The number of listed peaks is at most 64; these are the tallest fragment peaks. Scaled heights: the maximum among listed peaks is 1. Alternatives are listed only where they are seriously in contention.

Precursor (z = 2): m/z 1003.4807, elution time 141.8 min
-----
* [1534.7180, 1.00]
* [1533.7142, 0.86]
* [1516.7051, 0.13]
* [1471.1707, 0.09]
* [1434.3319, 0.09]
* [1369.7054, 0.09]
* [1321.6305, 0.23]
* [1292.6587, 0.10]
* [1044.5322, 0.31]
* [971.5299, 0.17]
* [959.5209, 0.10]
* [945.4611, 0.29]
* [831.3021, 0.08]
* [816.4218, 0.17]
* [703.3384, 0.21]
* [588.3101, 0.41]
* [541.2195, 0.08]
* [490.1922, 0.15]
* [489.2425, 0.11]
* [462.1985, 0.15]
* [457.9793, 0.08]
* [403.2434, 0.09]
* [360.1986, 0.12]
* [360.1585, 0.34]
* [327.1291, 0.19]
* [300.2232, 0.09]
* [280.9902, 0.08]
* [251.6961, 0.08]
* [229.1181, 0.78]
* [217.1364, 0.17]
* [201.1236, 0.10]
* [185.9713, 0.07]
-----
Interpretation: IDMIPDNYVELDVENAR
Confidence: high
Other candidates: nothing close
Elemental formula: C86H136N22O31S
Monoisotopic mass: 2004.9463 Da
Matched intensity: 77%
Bond coverage: 11 of 16
From protein: Probable transcriptional regulatory protein CT1665 (CT1665, Q8KBW7)
Residues: 200-216
Protein's organism: Chlorobaculum tepidum
Observed mass: 2004.947 Da
Fragment annotation:
360.1986 → y3+
489.2425 → y4+
588.3101 → y5+
703.3384 → y6+
816.4218 → y7+
945.4611 → y8+
1044.5322 → y9+
1321.6305 → y11+
1533.7142 → y13+
229.1181 → b2+
360.1585 → b3+
1516.7051 → y13-NH3+
201.1236 → a2+
327.1291 → internal-PDN
490.1922 → internal-PDNY
1534.7180 → y13+ iso1

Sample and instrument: Derived from Chlorobaculum tepidum TLS. Conditions of this sample: material: whole cell lysate; time: 40 hours post incubation. Proteolysis was carried out with trypsin. Precursor fragmentation: HCD.